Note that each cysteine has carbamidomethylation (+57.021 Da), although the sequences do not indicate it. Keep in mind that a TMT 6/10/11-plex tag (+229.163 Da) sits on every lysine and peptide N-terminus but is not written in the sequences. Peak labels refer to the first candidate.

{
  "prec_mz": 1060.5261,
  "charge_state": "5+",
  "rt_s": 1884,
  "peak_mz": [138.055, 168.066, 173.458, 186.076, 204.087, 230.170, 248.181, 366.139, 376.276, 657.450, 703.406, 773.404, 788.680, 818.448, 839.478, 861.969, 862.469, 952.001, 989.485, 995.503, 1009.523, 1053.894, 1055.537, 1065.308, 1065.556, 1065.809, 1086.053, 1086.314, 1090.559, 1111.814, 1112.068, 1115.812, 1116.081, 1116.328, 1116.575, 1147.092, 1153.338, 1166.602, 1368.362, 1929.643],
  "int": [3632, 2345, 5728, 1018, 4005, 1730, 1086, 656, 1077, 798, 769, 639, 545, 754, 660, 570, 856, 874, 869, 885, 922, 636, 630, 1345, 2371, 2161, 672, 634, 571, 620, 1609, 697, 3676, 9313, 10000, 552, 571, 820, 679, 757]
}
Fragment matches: 138.055 (ox HexNAc fragment) | 168.066 (ox HexNAc-2H2O) | 186.076 (ox HexNAc-H2O) | 204.087 (ox HexNAc) | 230.170 (intact tag) | 366.139 (ox HexHexNAc) | 376.276 (y1) | 703.406 (y8++) | 773.404 (b4) | 818.448 (y10++) | 861.969 (y11++) | 862.469 (y11++ iso1) | 952.001 (b11++) | 989.485 (b6) | 1065.308 (Y0++++) | 1065.556 (Y0++++ iso1) | 1065.809 (Y0++++ iso2) | 1090.559 (b13++) | 1116.081 (Y1++++) | 1116.328 (Y1++++ iso1) | 1116.575 (Y1++++ iso2) | 1147.092 (b14++)
Assignment: IEWDTDQWKIENYINESTEAQSEQKEK carrying about 1038 Da of N-glycan of unsettled composition, taking the precursor as the M+2 isotope peak (very likely)

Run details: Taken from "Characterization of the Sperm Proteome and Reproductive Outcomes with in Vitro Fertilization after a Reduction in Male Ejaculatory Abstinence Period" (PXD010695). The sample was sourced from Homo sapiens. Sample conditions: material: sperm from semen; clinical group: normal. Proteins were cut into peptides with trypsin. Note that the data were acquired on Orbitrap Fusion with HCD fragmentation.